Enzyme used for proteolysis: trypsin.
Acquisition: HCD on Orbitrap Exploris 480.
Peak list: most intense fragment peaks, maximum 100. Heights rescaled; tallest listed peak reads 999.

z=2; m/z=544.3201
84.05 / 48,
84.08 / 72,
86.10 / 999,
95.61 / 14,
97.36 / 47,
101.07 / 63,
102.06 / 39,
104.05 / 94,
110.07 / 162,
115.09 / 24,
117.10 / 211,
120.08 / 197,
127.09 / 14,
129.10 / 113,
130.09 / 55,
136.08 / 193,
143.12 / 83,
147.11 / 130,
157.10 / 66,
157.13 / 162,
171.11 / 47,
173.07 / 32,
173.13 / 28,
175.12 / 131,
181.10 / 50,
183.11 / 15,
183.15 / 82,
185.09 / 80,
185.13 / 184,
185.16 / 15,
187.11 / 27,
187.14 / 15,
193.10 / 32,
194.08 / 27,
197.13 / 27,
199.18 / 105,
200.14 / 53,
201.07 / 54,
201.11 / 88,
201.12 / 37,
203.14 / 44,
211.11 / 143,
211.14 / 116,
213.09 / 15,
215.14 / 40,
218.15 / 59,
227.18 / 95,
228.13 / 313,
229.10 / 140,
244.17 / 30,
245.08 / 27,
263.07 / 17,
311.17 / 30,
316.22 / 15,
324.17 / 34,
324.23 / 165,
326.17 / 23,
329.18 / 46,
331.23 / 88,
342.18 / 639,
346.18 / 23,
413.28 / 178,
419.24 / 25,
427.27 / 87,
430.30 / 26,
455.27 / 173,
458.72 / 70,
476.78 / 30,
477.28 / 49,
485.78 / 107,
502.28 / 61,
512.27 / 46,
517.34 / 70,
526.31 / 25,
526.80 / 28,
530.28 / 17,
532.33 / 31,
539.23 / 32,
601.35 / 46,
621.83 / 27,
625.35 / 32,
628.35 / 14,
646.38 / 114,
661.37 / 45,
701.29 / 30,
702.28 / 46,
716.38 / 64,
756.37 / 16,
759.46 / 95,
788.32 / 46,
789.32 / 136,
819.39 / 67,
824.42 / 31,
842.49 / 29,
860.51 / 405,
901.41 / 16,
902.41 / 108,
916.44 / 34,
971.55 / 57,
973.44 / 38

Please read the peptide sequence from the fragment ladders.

Neutral precursor mass: 1086.626 Da, from m/z 544.3201 at charge 2+.

y series, read from the C-terminus, starting from water plus a proton (19.018):
y1 147.11: +128.09 = K
y2 218.15: +71.04 = A
y3 331.23: +113.08 = L/I
y4 430.30: +99.07 = V
y5 517.34: +87.04 = S
y6 646.38: +129.04 = E
y7 759.46: +113.08 = L/I
y8 860.51: +101.05 = T
Last y ion to MH+: 227.12 = a gap that fits A + R, or L/I + N, or Q + V (order open)

b ions: N-terminus first, starting mass one proton (1.007):
b2 228.13: +227.12 = a gap that fits A + R, or L/I + N, or Q + V (order open)
b3 329.18: +101.05 = T

Combined: {227.12}TLESVLAK. These steps give only the mass of each gap. Read L as L or I.

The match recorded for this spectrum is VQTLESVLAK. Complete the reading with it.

The gap of 227.12 is VQ, calculated 227.127.
The whole peptide comes to 1086.628 Da, against 1086.626 measured.

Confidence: 0.99
Ion assignments: 84.05 (immonium E-18); 84.08 (immonium K-17); 86.10 (immonium L/I); 101.07 (immonium Q); 102.06 (immonium E); 129.10 (y1-18); 130.09 (y1-17); 147.11 (y1); 200.14 (a2); 201.12 (y2-17); 211.11 (b2-17); 218.15 (y2); 228.13 (b2); 311.17 (b3-18); 329.18 (b3); 331.23 (y3); 413.28 (y4-17); 430.30 (y4); 485.78 (y9-18^2+); 517.34 (y5); 646.38 (y6); 759.46 (y7); 842.49 (y8-18); 860.51 (y8)